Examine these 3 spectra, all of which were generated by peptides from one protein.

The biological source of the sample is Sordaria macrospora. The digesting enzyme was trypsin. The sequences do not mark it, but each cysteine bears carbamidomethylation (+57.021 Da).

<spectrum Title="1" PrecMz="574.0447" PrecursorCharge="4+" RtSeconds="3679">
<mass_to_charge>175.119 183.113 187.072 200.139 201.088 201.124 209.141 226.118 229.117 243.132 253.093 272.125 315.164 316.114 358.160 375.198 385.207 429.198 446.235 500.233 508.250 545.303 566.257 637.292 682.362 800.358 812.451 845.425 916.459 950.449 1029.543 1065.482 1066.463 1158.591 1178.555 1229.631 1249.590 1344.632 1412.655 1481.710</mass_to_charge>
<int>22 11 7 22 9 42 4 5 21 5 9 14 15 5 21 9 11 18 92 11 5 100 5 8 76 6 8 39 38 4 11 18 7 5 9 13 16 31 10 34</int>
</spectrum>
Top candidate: AKDLEAALHDAELAYHVAAER [99%]
Peak identities:
175.119  y1
183.113  b2-NH3
187.072  int. DA
200.139  b2
201.088  int. EA
201.124  int. DL-CO
229.117  int. DL
243.132  int. LE
253.093  int. HD
272.125  int. EAA
315.164  b3
316.114  int. DAE
358.160  int. DLE
375.198  y3
385.207  int. LEAA
429.198  int. DLEA
446.235  y4
545.303  y5
682.362  y6
812.451  b8
845.425  y7
916.459  y8
1029.543  y9
1158.591  y10
1229.631  y11
1481.710  y13

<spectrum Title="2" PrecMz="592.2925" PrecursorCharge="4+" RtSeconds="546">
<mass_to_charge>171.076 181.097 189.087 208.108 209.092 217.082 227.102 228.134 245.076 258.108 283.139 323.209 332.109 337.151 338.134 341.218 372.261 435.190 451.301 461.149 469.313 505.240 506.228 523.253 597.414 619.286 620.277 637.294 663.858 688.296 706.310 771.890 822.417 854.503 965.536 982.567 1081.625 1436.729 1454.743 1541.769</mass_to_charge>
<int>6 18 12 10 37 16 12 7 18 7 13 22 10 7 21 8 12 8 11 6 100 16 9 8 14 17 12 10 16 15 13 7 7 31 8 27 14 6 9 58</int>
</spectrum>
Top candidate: QPEPANSTSEDEVQEQKPPKK [99%]
Peak identities:
171.076  int. ST-H2O
189.087  int. ST
208.108  b2-H2O
209.092  b2-NH3
217.082  int. SE
227.102  int. PE
228.134  int. VQ
245.076  int. ED
258.108  int. QE
283.139  int. PAN
323.209  int. KPP
332.109  int. SED
337.151  b3-H2O
338.134  b3-NH3
372.261  y3
435.190  b4-NH3
451.301  y4-H2O
461.149  int. SEDE
469.313  y4
505.240  b5-H2O
506.228  b5-NH3
523.253  b5
597.414  y5
619.286  b6-H2O
620.277  b6-NH3
637.294  b6
706.310  b7-H2O
854.503  y7
965.536  y8-NH3
982.567  y8
1081.625  y9
1436.729  y12-H2O
1454.743  y12
1541.769  y13

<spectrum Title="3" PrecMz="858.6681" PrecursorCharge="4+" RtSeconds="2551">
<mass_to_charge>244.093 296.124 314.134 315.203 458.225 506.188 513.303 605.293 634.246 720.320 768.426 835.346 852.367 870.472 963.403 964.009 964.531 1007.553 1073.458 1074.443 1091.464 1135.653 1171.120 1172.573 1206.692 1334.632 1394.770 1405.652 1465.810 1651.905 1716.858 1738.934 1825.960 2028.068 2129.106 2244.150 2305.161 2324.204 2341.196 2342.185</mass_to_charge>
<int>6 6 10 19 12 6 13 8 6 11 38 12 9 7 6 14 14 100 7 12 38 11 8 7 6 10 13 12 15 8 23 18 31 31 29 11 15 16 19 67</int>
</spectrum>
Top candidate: IGSAEFDDQQPDTTTSSSVASTAKPAAPSAPTPAK [99%]
Peak identities:
244.093  int. DQ
296.124  int. PDT-H2O
314.134  int. PDT
315.203  y3
458.225  b5
506.188  int. FDDQ
513.303  y5
605.293  b6
720.320  b7
768.426  y8
835.346  b8
963.403  b9
964.009  y21(2+)
1007.553  y11
1073.458  b10-H2O
1074.443  b10-NH3
1091.464  b10
1135.653  y12
1206.692  y13
1394.770  y15
1465.810  y16
1651.905  y18
1738.934  y19
1825.960  y20
2028.068  y22
2129.106  y23
2244.150  y24
2341.196  y25

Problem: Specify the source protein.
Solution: SGT1 protein (SMACR_03192, A0A8S9A196).

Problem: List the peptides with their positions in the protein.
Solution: AKDLEAALHDAELAYHVAAER (49-69), QPEPANSTSEDEVQEQKPPKK (209-229), IGSAEFDDQQPDTTTSSSVASTAKPAAPSAPTPAK (343-377).

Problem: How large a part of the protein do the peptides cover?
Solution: 77 of its 466 residues (17%).